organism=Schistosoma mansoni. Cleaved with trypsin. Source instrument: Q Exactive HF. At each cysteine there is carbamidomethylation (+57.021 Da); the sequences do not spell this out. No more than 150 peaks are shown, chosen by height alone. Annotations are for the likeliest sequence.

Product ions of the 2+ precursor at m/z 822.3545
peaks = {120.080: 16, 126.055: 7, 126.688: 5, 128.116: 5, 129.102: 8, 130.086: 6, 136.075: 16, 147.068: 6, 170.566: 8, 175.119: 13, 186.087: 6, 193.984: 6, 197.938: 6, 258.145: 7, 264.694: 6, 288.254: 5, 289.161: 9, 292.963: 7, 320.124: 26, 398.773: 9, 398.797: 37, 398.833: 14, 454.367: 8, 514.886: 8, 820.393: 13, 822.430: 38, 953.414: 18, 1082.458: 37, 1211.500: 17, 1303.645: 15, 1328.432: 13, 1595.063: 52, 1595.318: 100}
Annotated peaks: 175.119 is y1 +R, 289.161 is y2 +N, 953.414 is y8, 1082.458 is y9 +E, 1211.500 is y10 +E, 320.124 is b3 +FGD, 120.080 is imm. F
What it could be:
1. FGDIEESTVMMDNR	0.90
Chemical formula: C67H106N18O26S2; Precursor neutral mass: 1642.694 Da; Order not fixed by the main ion series: F1-D3, S7-D12